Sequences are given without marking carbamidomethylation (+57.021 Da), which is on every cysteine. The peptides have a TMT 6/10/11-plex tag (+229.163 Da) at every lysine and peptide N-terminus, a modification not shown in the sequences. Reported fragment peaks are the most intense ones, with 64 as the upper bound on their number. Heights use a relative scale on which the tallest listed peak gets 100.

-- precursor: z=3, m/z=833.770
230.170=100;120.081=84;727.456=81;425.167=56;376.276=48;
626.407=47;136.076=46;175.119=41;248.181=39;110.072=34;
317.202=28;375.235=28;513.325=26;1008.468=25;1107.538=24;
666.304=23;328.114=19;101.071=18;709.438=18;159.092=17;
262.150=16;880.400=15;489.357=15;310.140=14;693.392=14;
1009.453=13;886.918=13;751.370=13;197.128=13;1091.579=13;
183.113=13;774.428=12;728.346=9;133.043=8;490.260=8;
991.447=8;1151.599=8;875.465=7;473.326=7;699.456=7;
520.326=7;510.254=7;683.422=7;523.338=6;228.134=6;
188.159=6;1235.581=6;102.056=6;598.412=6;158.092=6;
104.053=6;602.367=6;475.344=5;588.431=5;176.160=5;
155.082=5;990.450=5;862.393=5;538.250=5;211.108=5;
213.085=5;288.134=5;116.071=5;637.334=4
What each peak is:
230.170 cleaved tag
120.081 immonium F
727.456 b5+
425.167 internal-PPDD
626.407 b4+
175.119 y1+
317.202 b1+
375.235 y3+
513.325 b3+
1008.468 y8+
1107.538 y9+
666.304 internal-PPDDIQ
328.114 internal-PDD
101.071 immonium Q
709.438 b5-H2O+
262.150 y2+
880.400 y7+
310.140 internal-PPD
886.918 y15++
751.370 y6+
197.128 internal-PV
490.260 y4+
991.447 y8-NH3+
1151.599 b9+
699.456 a5+
228.134 internal-QV
1235.581 y10+
102.056 immonium E
598.412 a4+
158.092 y1-NH3+
990.450 y8-H2O+
862.393 y7-H2O+
538.250 internal-PPDDI
213.085 internal-PD
637.334 y5+
What it could be: {"SPVLTPPDDIQVQENFDISR": 0.99}
Modifications: only the fixed ones | Molecular formula: C107[13C]4H176N27[15N]O37 | Matched intensity: 68% | Specificity: one end was not made by the enzyme

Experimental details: Sample: Felis catus. Recorded for this sample: material: serum. The digestion used trypsin. Acquisition instrument: Q Exactive.